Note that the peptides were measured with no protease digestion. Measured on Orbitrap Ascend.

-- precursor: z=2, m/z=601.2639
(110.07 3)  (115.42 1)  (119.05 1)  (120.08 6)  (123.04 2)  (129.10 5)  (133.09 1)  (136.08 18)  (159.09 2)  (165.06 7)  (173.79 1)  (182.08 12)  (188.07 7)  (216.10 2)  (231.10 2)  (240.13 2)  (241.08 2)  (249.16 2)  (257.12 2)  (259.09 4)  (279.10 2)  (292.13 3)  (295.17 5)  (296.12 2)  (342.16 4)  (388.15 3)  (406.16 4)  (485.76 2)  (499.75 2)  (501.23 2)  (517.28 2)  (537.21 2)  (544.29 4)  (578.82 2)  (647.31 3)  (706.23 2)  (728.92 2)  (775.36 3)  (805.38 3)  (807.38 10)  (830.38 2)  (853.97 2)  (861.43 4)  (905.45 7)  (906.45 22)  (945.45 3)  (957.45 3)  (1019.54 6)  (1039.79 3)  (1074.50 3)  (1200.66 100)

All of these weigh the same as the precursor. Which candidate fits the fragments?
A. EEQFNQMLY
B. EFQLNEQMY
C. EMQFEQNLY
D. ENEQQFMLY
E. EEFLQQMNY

Select E (EEFLQQMNY). The b and y ion matches total 3 for A, 1 for B, 2 for C, 2 for D and 6 for E.

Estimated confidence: near certain, 99%
Assigned peaks: 182.08 [y1] | 296.12 [y2] | 259.09 [b2] | 406.16 [b3] | 647.31 [b5] | 775.36 [b6] | 279.10 [y2-17] | 241.08 [b2-18] | 388.15 [b3-18] | 501.23 [b4-18] | 231.10 [a2] | 517.28 [internal-FLQQ] | 120.08 [imm. F] | 136.08 [imm. Y]